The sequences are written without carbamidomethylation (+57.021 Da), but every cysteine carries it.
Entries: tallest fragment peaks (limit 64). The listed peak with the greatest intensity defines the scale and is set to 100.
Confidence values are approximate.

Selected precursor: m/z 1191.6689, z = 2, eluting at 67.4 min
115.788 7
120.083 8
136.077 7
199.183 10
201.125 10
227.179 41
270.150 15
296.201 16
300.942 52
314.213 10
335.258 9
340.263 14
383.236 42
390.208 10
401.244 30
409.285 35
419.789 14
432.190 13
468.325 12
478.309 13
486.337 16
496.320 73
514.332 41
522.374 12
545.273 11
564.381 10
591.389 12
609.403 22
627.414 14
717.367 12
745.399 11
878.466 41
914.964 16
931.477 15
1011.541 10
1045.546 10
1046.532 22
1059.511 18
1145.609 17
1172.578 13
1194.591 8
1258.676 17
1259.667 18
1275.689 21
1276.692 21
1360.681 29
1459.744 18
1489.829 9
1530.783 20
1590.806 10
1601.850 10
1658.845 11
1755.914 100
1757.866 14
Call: ILLSSLPGAAVTSIQADTVLHEF
Estimated probability: 99%
Close rivals: none
Modified residues: none | Elemental formula: C108H176N26O34 | Error: +16.4 ppm | Bonds covered: 14 of 22 | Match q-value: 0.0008 | Organism: Brochothrix thermosphacta | Observed mass: 2381.323 Da | Termini: one end was not made by the enzyme | Order taken from the database: T12-S13, Q15-D17, T18-V19, H21-F23
Explained peaks:
115.788 7 none
120.083 8 imm F
136.077 7 none
199.183 10 a2
201.125 10 LS internal
227.179 41 b2
270.150 15 none
296.201 16 none
300.942 52 none
314.213 10 none
335.258 9 none
340.263 14 b3
383.236 42 none
390.208 10 none
401.244 30 LLSS internal
409.285 35 b4-H2O
419.789 14 none
432.190 13 y3
468.325 12 none
478.309 13 none
486.337 16 none
496.320 73 b5-H2O
514.332 41 b5
522.374 12 none
545.273 11 y4
564.381 10 none
591.389 12 none
609.403 22 b6-H2O
627.414 14 b6
717.367 12 none
745.399 11 y6
878.466 41 y17++
914.964 16 none
931.477 15 none
1011.541 10 none
1045.546 10 none
1046.532 22 none
1059.511 18 y9
1145.609 17 none
1172.578 13 y10
1194.591 8 none
1258.676 17 none
1259.667 18 none
1275.689 21 none
1276.692 21 none
1360.681 29 y12
1459.744 18 y13
1489.829 9 none
1530.783 20 y14
1590.806 10 none
1601.850 10 y15
1658.845 11 y16
1755.914 100 y17
1757.866 14 none

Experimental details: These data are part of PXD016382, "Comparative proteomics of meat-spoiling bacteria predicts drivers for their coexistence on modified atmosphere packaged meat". Five meat-spoiling bacteria (Brochothrix thermosphacta and four lactic acid bacteria of the genera Carnobacterium and Leuconostoc) were grown in a meat simulation medium under constant aeration with air, 100% N2, 30% CO2/70% O2 or 30% CO2/70% N2. The study asks how oxygen and carbon dioxide reshape each species' proteome, using label-free quantitative proteomics of exponential-phase cells from triplicate cultures. Sample details: material: bacterial cells; medium: meat simulation medium; time: exponential growth phase. The proteins had been digested by trypsin. Acquisition details: instrument Q Exactive HF-X, fragmentation HCD.